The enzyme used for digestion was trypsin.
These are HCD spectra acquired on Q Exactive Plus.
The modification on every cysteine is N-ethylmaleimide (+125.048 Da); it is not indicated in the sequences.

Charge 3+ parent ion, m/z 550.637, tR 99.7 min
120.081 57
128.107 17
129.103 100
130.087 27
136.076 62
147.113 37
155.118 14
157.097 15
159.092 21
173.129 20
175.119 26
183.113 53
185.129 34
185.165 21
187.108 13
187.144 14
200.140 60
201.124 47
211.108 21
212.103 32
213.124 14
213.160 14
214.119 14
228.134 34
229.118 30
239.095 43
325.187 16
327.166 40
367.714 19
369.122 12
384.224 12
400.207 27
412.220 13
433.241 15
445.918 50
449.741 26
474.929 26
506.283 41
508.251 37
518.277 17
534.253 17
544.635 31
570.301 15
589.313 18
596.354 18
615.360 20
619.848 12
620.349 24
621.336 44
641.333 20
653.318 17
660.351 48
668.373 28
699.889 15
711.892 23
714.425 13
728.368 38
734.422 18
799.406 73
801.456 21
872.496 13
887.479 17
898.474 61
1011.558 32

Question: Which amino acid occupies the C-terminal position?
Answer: Lysine (K).

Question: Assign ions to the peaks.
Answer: [(147.113, "y1 +K"), (433.241, "y4 +SAQ"), (570.301, "y5 +H"), (641.333, "y6 +A"), (728.368, "y7 +S"), (799.406, "y8 +A"), (400.207, "y8^2"), (898.474, "y9 +V"), (449.741, "y9^2"), (1011.558, "y10 +L"), (506.283, "y10^2"), (619.848, "y12^2 +NI"), (668.373, "y13^2 +P"), (445.918, "y13^3"), (711.892, "y14^2 +S"), (474.929, "y14^3"), (228.134, "b2 +QV"), (412.220, "b4 +SP"), (129.103, "y1-18"), (130.087, "y1-17"), (211.108, "b2-17"), (508.251, "b5-18"), (621.336, "b6-18"), (734.422, "b7-18"), (200.140, "a2"), (384.224, "a4"), (544.635, "prec-18^3"), (185.165, "internal LV-28"), (187.108, "internal VS"), (212.103, "internal PN"), (213.160, "internal LV"), (325.187, "internal PNI")]

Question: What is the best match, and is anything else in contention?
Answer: QVSPNILVASAHSAQK - 98%